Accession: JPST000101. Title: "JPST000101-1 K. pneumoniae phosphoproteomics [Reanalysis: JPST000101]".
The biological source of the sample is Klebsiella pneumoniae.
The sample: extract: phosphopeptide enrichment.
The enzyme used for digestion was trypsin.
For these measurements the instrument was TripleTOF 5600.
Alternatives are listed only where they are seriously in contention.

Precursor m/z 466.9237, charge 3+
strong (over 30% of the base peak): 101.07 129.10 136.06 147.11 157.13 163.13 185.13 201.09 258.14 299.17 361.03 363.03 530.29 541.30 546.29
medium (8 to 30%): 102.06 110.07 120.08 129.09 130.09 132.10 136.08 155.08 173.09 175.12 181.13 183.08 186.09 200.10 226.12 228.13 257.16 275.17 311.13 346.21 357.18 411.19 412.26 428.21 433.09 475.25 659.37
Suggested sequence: IANLEAQLAEAQK
Estimated confidence: 0.99
Close rivals: none in contention
Mods: none
Chemical formula: C60H103N17O21
Calculated mass: 1397.7514 Da
Order taken from the database: I1-A2, A6-Q7
Assignments: 101.07: immonium Q, 102.06: immonium E, 129.10: y1-H2O, 130.09: y1-NH3, 147.11: y1, 157.13: a2, 185.13: b2, 257.16: y2-H2O, 258.14: y2-NH3, 275.17: y2, 299.17: b3, 346.21: y3, 357.18: int(NLE), 412.26: b4, 428.21: int(ANLE), 475.25: y4, 541.30: b5, 546.29: y5, 659.37: y6